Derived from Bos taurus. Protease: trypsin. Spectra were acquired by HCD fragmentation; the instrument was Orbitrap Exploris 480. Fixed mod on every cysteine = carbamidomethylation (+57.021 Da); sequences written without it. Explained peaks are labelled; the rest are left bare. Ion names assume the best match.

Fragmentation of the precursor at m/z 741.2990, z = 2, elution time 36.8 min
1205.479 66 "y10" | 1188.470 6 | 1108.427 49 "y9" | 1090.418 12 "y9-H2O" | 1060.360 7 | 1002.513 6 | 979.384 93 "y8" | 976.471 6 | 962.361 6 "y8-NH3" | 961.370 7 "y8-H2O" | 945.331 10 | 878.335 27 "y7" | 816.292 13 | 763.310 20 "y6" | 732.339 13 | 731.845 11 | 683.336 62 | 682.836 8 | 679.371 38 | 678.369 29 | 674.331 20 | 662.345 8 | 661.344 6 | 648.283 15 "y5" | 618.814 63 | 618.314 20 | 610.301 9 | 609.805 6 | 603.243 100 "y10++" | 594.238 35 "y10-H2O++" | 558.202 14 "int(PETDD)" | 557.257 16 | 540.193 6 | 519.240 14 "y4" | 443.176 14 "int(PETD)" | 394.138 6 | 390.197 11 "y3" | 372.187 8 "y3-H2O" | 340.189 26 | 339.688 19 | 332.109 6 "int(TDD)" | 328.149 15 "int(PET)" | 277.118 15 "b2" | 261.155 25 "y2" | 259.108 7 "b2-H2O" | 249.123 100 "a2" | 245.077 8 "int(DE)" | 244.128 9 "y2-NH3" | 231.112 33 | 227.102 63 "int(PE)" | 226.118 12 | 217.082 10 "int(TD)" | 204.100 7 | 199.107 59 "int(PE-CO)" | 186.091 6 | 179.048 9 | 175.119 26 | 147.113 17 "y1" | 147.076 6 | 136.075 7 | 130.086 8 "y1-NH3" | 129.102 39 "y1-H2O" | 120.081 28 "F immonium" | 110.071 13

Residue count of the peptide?
12 amino acid residues.

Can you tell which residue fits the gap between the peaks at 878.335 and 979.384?
The two peaks differ by 101.049; this matches threonine (T), residue mass 101.048.

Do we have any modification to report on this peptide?
Modifications to report: none.

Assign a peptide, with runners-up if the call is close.
EFPETDDEEENK
Probability correct: 0.99
Runners-up: -

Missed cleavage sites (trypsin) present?
Zero missed sites.

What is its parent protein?
Septin-7 (SEPTIN7, Q6Q137), residues 224 to 235 (not unique: other genes encoding it, 1).

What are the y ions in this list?
y1, y2, y3, y4, y5, y6, y7, y8, y9 and y10.

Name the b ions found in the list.
b2.